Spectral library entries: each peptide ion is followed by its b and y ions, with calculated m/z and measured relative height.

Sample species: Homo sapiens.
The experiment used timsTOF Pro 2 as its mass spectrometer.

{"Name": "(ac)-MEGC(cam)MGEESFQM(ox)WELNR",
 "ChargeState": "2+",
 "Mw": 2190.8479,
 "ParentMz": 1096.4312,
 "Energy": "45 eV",
 "mass_to_charge": [289.162,402.246,531.289,717.368,837.258,992.462,1139.530,1484.647,1541.669],
 "abundance": [94.1,49.0,52.9,100.0,43.1,66.7,19.6,21.6,19.6],
 "annotation": ["y2","y3","y4","y5","b7","y7","y8","y11","y12"]}

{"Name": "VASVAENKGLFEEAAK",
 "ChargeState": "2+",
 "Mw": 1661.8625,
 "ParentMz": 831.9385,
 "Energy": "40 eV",
 "mass_to_charge": [258.145,289.187,357.213,418.230,428.250,547.272,557.293,671.336,694.341,799.431,807.425,864.446,969.536,992.541,1106.584,1116.605,1235.627,1245.647,1306.664,1374.690,1445.727],
 "abundance": [50.7,47.9,74.7,66.2,64.8,67.6,50.7,14.1,100.0,40.8,15.5,14.1,64.8,64.8,67.6,29.6,29.6,36.6,49.3,67.6,15.5],
 "annotation": ["b3","y3","b4","y4","b5","y5","b6","b7","y6","b8","y7","y8","b10","y9","y10","b11","y11","b12","y12","b13","b14"]}

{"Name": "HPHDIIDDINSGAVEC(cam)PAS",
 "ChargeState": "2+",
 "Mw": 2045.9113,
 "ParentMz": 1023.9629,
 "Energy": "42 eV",
 "mass_to_charge": [235.119,274.140,434.170,487.205,563.213,662.281,713.373,733.319,828.400,943.427,1056.511,1170.554,1257.586,1334.553,1385.644,1484.713,1613.755],
 "abundance": [40.5,79.7,72.2,32.9,100.0,13.9,13.9,58.3,87.4,16.5,15.2,70.9,46.8,29.1,31.6,44.3,38.0],
 "annotation": ["b2","y3","y4","b4","y5","y6","b6","y7","b7","b8","b9","b10","b11","y13","b13","b14","b15"]}